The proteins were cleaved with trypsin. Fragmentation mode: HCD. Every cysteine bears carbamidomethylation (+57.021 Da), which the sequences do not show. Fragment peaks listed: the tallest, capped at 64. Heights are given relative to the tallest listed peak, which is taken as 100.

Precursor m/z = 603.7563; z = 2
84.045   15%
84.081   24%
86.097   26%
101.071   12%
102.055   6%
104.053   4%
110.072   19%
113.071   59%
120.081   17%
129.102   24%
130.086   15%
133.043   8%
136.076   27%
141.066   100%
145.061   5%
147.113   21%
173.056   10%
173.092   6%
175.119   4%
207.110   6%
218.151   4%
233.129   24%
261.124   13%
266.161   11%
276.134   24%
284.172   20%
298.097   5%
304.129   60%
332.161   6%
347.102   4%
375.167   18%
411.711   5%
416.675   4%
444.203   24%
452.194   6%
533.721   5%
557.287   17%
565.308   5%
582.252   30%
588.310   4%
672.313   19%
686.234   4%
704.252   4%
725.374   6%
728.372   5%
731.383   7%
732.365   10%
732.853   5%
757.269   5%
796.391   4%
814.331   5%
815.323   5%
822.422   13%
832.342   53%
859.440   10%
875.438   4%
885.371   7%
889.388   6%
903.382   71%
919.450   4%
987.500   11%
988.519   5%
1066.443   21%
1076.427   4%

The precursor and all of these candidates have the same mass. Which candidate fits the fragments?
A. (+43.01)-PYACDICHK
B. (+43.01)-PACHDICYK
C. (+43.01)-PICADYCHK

A

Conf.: 99%
Marked peaks: 84.08 -> imm. K-NH3; 86.10 -> imm. L/I; 110.07 -> imm. H; 113.07 -> a(1); 129.10 -> y(1)-H2O; 130.09 -> y(1)-NH3; 133.04 -> imm. C(cam); 136.08 -> imm. Y; 141.07 -> b(1); 147.11 -> y(1); 266.16 -> y(2)-H2O; 276.13 -> a(2); 284.17 -> y(2); 298.10 -> internal CH; 304.13 -> b(2); 347.10 -> internal ACD; 375.17 -> b(3); 416.68 -> y(6)^2; 444.20 -> y(3); 452.19 -> y(7)^2; 533.72 -> y(8)^2; 557.29 -> y(4); 672.31 -> y(5); 814.33 -> y(6)-H2O; 815.32 -> y(6)-NH3; 832.34 -> y(6); 885.37 -> y(7)-H2O; 903.38 -> y(7); 1066.44 -> y(8)